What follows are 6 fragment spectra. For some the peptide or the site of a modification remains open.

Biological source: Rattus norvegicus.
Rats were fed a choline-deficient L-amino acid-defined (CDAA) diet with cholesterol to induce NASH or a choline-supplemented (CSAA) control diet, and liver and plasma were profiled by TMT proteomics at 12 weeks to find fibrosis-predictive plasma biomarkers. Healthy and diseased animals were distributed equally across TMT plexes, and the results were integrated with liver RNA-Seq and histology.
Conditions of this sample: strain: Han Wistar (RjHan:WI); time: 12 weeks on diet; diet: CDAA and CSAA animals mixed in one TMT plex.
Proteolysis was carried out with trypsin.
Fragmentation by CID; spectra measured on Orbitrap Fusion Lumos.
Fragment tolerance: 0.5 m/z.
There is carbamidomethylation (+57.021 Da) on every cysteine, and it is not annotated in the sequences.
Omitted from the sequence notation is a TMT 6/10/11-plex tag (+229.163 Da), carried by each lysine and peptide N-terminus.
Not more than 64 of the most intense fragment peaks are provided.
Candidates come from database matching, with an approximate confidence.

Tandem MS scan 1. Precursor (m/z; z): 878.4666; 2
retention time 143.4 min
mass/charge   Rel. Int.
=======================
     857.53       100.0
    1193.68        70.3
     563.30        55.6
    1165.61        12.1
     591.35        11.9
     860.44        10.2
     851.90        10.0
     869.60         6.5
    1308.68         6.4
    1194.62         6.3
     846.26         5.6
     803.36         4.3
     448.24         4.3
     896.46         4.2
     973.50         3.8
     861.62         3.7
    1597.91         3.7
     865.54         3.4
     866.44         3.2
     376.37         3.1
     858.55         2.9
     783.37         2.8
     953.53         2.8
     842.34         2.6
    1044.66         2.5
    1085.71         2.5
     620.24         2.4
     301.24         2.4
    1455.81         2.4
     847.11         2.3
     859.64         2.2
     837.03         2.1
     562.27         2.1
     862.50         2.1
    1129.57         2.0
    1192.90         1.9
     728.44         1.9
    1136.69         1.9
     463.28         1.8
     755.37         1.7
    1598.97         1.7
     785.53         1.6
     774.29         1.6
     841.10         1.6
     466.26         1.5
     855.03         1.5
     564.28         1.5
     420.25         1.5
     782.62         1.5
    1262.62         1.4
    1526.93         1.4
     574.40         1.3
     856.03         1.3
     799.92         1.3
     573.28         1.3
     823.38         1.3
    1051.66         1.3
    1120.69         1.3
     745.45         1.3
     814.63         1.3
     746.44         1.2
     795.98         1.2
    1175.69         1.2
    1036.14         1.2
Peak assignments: 376.37 = y1 | 463.28 = y2 | 591.35 = y3 | 803.36 = y5 | 860.44 = y6 | 973.50 = y7 | 1193.68 = y9 | 1308.68 = y10 | 1455.81 = y11 | 301.24 = b1 | 448.24 = b2 | 563.30 = b3 | 620.24 = b4 | 783.37 = b5 | 896.46 = b6 | 953.53 = b7 | 1165.61 = b9 | 842.34 = y6-18 | 869.60 = precursor-18^2 | 564.28 = b3 13C | 861.62 = y6 13C | 1194.62 = y9 13C
Top hit: AFN[Deamidated]GYLGPDQSK (prob. 95%)
PTMs: deamidation on N3 | Explained intensity: 54% | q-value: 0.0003 | Protein match: S-formylglutathione hydrolase (Esd, B0BNE5) | Neutral mass: 1754.919 Da

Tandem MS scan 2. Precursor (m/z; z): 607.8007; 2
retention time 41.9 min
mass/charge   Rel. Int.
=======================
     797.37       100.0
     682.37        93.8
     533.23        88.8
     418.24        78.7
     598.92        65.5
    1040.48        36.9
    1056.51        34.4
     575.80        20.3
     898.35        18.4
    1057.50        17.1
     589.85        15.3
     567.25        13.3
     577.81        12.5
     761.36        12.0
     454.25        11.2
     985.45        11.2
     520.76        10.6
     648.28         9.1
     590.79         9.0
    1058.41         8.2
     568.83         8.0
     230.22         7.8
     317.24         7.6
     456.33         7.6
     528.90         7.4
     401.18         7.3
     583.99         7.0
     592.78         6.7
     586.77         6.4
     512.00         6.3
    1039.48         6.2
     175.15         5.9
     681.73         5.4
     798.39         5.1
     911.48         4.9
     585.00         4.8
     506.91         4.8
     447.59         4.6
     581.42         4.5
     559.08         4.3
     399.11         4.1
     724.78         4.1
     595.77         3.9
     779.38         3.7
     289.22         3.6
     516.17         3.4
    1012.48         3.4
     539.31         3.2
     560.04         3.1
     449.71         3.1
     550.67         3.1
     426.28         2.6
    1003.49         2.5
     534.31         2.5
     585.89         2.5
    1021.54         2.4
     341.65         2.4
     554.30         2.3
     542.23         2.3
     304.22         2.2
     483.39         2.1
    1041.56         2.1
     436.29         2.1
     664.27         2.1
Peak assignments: 175.15 = y1 | 304.22 = y2 | 418.24 = y3 | 533.23 = y4 | 648.28 = y5 | 761.36 = y6 | 898.35 = y7 | 449.71 = y7^2 | 317.24 = b1 | 454.25 = b2 | 567.25 = b3 | 682.37 = b4 | 797.37 = b5 | 911.48 = b6 | 1040.48 = b7 | 520.76 = b7^2 | 401.18 = y3-17 | 516.17 = y4-17 | 436.29 = b2-18 | 664.27 = b4-18 | 779.38 = b5-18 | 289.22 = a1 | 426.28 = a2 | 539.31 = a3 | 1012.48 = a7 | 598.92 = precursor-18^2 | 534.31 = y4 13C | 798.39 = b5 13C | 1041.56 = b7 13C
Top hit: SHLDDNER (prob. 99%)
PTMs: only the fixed ones | Explained intensity: 70% | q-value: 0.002 | Neutral mass: 1213.587 Da

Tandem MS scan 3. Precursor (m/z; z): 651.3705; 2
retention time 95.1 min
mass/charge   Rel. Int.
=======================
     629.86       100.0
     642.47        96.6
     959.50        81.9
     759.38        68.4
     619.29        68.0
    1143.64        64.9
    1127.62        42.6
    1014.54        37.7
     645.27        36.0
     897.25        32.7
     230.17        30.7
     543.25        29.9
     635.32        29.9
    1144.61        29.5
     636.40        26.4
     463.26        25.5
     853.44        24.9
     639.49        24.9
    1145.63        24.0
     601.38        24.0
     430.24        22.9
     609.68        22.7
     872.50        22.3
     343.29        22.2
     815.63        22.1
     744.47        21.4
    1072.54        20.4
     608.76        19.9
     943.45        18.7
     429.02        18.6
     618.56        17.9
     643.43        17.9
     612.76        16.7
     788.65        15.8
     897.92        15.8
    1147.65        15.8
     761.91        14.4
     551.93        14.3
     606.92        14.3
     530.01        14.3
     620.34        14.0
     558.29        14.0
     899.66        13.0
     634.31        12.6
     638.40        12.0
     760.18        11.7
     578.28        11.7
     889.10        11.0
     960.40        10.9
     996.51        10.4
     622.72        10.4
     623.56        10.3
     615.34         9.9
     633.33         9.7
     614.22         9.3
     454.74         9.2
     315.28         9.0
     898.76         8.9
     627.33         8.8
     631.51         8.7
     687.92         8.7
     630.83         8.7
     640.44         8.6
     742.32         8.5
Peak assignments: 543.25 = y5 | 744.47 = y7 | 872.50 = y8 | 959.50 = y9 | 343.29 = b1 | 430.24 = b2 | 558.29 = b3 | 645.27 = b4 | 759.38 = b5 | 943.45 = b7 | 1014.54 = b8 | 1127.62 = b9 | 627.33 = b4-18 | 742.32 = b5-17 | 996.51 = b8-18 | 315.28 = a1 | 642.47 = precursor-18^2 | 960.40 = y9 13C
Top hit: LSQSNPSALR (prob. 99%)
PTMs: only the fixed ones | Explained intensity: 37% | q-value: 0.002 | Protein match: Transitional endoplasmic reticulum ATPase (Vcp, P46462) | Neutral mass: 1300.726 Da

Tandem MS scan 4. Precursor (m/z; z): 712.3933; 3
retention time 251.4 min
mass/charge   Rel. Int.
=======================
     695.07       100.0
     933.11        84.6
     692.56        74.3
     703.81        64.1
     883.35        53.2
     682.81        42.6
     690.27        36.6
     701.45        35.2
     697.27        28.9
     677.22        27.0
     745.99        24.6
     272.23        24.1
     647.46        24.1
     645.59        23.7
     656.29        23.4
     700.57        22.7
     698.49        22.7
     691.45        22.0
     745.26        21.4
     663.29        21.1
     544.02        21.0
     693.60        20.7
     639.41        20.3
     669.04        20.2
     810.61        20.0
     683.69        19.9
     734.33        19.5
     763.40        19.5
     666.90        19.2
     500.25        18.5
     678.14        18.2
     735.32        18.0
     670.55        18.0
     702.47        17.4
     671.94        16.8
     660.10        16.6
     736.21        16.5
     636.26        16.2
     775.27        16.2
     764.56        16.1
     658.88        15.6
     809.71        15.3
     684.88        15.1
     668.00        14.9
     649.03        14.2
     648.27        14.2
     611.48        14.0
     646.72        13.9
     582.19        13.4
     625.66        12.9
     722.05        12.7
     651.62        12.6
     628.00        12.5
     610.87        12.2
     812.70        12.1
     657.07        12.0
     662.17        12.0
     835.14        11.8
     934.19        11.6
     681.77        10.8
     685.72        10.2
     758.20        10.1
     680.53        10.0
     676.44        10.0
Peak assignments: 272.23 = y2 | 500.25 = y4 | 647.46 = y5 | 734.33 = y6 | 763.40 = b4 | 701.45 = b10^2 | 883.35 = b13^2 | 692.56 = b10-18^2
Top hit: VFWTPLLDSLSFEVPR (prob. 65%)
Neutral mass: 2134.158 Da

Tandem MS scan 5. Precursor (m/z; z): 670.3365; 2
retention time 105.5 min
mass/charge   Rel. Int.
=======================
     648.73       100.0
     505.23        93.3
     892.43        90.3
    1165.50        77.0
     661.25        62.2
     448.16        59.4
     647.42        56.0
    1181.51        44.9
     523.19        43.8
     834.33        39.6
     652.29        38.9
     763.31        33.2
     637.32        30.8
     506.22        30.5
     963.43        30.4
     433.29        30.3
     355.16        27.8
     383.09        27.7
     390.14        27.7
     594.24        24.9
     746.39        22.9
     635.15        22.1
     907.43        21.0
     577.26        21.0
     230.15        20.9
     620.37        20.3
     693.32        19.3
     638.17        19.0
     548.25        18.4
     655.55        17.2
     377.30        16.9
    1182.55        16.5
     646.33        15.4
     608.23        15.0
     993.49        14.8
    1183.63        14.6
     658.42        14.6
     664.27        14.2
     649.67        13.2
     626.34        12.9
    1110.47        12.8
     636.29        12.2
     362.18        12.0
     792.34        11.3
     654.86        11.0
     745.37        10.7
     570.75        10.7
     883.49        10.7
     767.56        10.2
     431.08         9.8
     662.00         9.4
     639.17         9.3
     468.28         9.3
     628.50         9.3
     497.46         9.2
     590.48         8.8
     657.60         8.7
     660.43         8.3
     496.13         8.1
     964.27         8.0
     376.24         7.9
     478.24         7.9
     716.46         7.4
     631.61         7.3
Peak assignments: 448.16 = y4 | 763.31 = y7 | 834.33 = y8 | 963.43 = y9 | 377.30 = b1 | 664.27 = b4 | 892.43 = b6 | 993.49 = b7 | 1165.50 = b9 | 646.33 = b4-18 | 745.37 = b5-18 | 478.24 = a2 | 577.26 = b3 or y5 | 661.25 = precursor-18^2 | 964.27 = y9 13C
Top hit: FEASVETGDR (prob. 99%)
PTMs: only the fixed ones | Explained intensity: 32% | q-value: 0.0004 | Protein match: Cytosol aminopeptidase (Lap3, Q68FS4) | Neutral mass: 1338.658 Da

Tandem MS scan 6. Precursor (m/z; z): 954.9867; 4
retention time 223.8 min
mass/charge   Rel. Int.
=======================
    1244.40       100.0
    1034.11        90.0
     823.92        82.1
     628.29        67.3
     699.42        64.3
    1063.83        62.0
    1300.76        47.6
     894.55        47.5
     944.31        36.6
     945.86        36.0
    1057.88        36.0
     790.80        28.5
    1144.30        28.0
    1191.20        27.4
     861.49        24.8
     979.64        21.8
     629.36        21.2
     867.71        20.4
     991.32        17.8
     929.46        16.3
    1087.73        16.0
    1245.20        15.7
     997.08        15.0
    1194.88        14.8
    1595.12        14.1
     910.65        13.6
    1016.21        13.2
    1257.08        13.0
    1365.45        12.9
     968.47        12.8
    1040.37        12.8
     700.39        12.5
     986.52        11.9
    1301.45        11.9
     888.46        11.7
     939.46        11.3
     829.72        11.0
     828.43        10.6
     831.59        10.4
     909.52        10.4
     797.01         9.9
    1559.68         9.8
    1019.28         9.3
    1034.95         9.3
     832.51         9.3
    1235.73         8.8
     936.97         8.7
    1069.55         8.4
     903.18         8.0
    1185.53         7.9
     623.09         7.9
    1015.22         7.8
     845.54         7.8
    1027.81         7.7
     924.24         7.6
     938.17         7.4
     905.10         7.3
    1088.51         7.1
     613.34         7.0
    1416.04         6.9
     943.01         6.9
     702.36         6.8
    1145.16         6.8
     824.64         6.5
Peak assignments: 628.29 = y6 | 699.42 = y7 | 828.43 = y8 | 929.46 = y9 | 986.52 = y10 | 1015.22 = y20^2 | 623.09 = b8^2 | 894.55 = b13^2 | 944.31 = b14^2 | 979.64 = b15^2 | 1144.30 = b18^2 | 1194.88 = b19^2 | 1244.40 = b20^2 | 1300.76 = b21^2 | 1365.45 = b22^2 | 1416.04 = b23^2 | 1559.68 = b26^2 | 1595.12 = b27^2 | 968.47 = y10-18 | 1069.55 = y11-18 | 1087.73 = b17^2 or y11 | 629.36 = y6 13C | 700.39 = y7 13C
Top hit: DAGADKIDWGDNAVASEITVLETGTEAPEGVAR as its M+1 isotope (prob. 90%)
PTMs: only the fixed ones | Explained intensity: 45% | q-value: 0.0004 | Protein match: CDK5 regulatory subunit-associated protein 3 (Cdk5rap3, Q9JLH7) | Neutral mass: 3815.918 Da (M+1 peak)